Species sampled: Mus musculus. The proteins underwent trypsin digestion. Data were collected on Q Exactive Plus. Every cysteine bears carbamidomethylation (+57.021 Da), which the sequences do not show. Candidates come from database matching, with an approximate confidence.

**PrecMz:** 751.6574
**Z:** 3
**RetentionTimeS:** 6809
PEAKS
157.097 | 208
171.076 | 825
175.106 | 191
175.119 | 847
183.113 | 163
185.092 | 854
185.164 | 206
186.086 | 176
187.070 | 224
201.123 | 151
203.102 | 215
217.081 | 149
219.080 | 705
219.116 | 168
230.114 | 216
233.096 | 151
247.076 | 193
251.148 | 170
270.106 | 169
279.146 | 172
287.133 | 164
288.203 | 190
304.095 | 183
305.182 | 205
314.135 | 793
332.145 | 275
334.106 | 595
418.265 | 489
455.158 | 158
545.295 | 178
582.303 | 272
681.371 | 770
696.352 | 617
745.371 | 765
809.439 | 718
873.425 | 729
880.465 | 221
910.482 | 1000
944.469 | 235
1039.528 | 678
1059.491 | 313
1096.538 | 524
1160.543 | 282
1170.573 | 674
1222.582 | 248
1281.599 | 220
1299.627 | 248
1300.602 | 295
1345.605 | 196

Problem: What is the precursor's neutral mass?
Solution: It comes to 2251.950 Da, via (m/z − 1.00728) × 3.

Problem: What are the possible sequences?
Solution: DMGEM(ox)VTQGQTDAQYM(ox)FLR (fairly high, 95%)

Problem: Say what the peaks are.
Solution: 175.119 y1 | 219.080 a2 | 247.076 b2 | 287.133 internal TQG | 288.203 y2 | 304.095 b3 | 334.106 internal GEM(ox) | 582.303 y4 | 681.371 y5-CH4SO | 745.371 y5 | 873.425 y6 | 880.465 y7-CH4SO | 944.469 y7 | 1059.491 y8 | 1096.538 y9-CH4SO | 1160.543 y9 | 1345.605 y11

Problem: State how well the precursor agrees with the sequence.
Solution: Against the calculated m/z of 751.6589, the error is -2.0 ppm.

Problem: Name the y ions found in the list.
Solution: y1, y2, y4, y5, y6, y7, y8, y9 and y11.

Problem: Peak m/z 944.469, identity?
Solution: At m/z 944.469: y7, corresponding to the last 7 residues (AQYMFLR), charge 1+.

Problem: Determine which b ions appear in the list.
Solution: b2 and b3.